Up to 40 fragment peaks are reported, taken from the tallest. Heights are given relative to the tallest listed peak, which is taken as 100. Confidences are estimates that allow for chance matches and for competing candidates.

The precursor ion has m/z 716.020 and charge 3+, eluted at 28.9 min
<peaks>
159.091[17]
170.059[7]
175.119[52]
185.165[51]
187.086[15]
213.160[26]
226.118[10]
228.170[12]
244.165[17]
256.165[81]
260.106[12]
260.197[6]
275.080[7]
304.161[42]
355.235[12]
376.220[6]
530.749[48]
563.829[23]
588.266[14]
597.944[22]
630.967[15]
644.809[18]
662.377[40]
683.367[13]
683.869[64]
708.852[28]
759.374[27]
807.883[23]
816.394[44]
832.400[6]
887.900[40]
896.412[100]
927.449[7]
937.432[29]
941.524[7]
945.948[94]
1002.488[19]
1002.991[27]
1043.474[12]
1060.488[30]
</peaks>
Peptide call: [Carbamyl]-VIVC[Carbamidomethyl]NTKLDNNWGREER
Assignment confidence: 0.99
Intensity explained: 81% | Bonds covered: 12 of 16 | Observed mass: 2145.038 Da | Residues whose order the peaks leave open: W12-E15
Assignments: 159.091 is imm. W | 175.119 is y1 | 185.165 is internal IV-CO | 213.160 is internal IV | 228.170 is a2 | 256.165 is b2 | 260.106 is internal VC[Carbamidomethyl] | 275.080 is internal C[Carbamidomethyl]N | 304.161 is y2 | 355.235 is b3 | 530.749 is y8(2+) | 588.266 is y9(2+) | 597.944 is y14(3+) | 630.967 is y15(3+) | 644.809 is y10(2+) | 708.852 is y11(2+) | 759.374 is y12(2+) | 807.883 is y13-NH3(2+) | 816.394 is y13(2+) | 832.400 is y6 | 887.900 is y14-NH3(2+) | 896.412 is y14(2+) | 937.432 is y15-NH3(2+) | 945.948 is y15(2+) | 1002.488 is y16(2+) | 1002.991 is y16(2+) isotope | 1043.474 is y8-NH3 | 1060.488 is y8

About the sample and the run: The biological source of the sample is Homo sapiens. Recorded for this sample: material: lung tissue; clinical group: lung squamous cell carcinoma tumor; method: label-free LC-MS/MS, Q Exactive, basic reversed-phase fractionation; fraction: bRPLC fraction 07. Digestion was done with trypsin. Peptide fragmentation: HCD.